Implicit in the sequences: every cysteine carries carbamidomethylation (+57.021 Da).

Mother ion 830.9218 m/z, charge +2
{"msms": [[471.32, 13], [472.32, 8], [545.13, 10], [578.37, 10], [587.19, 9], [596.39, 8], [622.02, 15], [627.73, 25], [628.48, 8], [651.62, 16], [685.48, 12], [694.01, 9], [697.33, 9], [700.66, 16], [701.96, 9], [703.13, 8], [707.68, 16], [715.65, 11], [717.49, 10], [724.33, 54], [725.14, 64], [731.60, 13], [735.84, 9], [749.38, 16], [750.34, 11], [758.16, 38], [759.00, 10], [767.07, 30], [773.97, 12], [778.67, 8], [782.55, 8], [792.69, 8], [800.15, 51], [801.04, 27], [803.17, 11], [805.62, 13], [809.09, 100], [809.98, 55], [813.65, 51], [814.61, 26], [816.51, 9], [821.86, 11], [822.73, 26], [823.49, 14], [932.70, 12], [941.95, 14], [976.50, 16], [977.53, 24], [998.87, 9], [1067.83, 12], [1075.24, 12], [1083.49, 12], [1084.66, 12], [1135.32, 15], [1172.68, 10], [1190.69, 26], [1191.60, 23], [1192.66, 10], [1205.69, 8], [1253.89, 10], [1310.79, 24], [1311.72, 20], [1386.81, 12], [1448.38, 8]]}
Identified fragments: y4+ 471.32, y6+ 685.48, y9+ 1083.49, y11+ 1253.89, y12+ 1310.79, y13++ 724.33, y14++ 773.97, b6+ 578.37, b9+ 976.50, b11+ 1190.69, b13+ 1386.81, b14++ 758.16, b11-H2O+ 1172.68, b11+ isotope 1191.60, y12+ isotope 1311.72
Likeliest peptide: NVHGAVFNDLTPVQK with a sodium ion in place of a proton (+21.982 Da); the site is not settled
Probability correct: 90%
Taxon: Trypanosoma brucei
Observed mass: 1659.829 Da

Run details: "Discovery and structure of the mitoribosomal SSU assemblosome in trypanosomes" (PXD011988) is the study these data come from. The material is from Trypanosoma brucei brucei TREU927. Sample conditions: strain: TREU927; material: affinity-purified mitoribosomal small subunit assembly intermediate. The peptides result from digestion with trypsin. Recorded on LTQ Orbitrap Elite. Low-resolution MS/MS; allow 0.5 m/z on fragment masses.